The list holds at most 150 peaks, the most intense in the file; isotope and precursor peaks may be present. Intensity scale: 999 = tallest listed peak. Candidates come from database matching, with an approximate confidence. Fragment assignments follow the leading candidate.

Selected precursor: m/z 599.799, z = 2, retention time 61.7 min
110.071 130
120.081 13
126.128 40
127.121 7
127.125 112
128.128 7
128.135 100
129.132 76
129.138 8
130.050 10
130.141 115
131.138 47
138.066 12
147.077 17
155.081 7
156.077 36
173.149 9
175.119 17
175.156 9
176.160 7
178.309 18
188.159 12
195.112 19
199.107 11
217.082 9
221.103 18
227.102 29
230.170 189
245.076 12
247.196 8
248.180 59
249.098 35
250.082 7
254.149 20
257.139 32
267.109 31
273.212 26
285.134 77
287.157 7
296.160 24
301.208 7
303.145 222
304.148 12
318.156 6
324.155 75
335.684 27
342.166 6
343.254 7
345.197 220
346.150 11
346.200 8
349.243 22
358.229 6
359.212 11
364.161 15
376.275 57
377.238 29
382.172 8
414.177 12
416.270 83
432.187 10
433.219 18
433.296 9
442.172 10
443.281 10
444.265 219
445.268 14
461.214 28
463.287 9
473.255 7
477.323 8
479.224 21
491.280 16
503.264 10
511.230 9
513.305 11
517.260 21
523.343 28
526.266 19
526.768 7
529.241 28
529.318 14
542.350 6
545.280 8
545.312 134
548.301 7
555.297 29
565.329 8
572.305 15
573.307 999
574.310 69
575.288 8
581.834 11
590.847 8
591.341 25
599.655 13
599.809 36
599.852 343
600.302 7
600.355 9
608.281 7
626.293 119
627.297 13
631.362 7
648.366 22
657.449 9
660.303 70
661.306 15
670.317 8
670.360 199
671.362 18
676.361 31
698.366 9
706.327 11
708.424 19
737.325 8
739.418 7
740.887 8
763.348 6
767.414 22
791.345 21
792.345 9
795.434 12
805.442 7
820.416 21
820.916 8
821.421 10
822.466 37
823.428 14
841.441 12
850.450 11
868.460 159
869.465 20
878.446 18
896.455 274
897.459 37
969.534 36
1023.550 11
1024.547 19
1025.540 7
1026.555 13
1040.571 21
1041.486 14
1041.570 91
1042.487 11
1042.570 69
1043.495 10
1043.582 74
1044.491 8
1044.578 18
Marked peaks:
110.07,Imm-H
120.08,Imm-F
126.13,tag reporter
127.12,tag reporter
127.13,tag reporter
128.13,tag reporter
128.14,tag reporter
129.13,tag reporter
129.14,tag reporter
130.14,tag reporter
131.14,tag reporter
195.11,internal PP
199.11,internal EP-CO
227.10,internal EP
230.17,tag ion
249.10,internal EH-H2O
267.11,internal EH
285.13,y2-H2O
303.15,y2
304.15,y2 isotope
324.16,internal EPP
345.20,b1
346.15,internal PEH-H2O
346.20,b1 isotope
364.16,internal PEH
414.18,y3-H2O
416.27,a2
432.19,y3
444.27,b2
445.27,b2 isotope
461.21,internal PPEH
511.23,y4-H2O
517.26,b7++
529.24,y4
545.31,a3
555.30,b3-H2O
573.31,b3
574.31,b3 isotope
608.28,y5-H2O
626.29,y5
627.30,y5 isotope
670.36,b4
671.36,b4 isotope
737.33,y6-H2O
739.42,a5
767.41,b5
868.46,a6
869.47,a6 isotope
878.45,b6-H2O
896.46,b6
897.46,b6 isotope
ID: [+229.1629]-DVEPPEHF
P(correct): 0.99
Other contenders: none
Modified residues: a TMT 6/10/11-plex tag on the N-terminus
Monoisotopic mass: 1197.5869 Da
Backbone bonds with an ion: 7 of 7
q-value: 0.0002
Species: Mus musculus
Precursor neutral mass: 1197.583 Da
Specificity: one end was not made by the enzyme

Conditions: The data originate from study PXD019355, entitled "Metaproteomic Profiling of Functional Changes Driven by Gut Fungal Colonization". The sample is from Mus musculus. Experimental condition: material: jejunal tissue. The digesting enzyme was trypsin. The mass spectrometer used was Orbitrap Fusion Lumos, with HCD as the fragmentation method.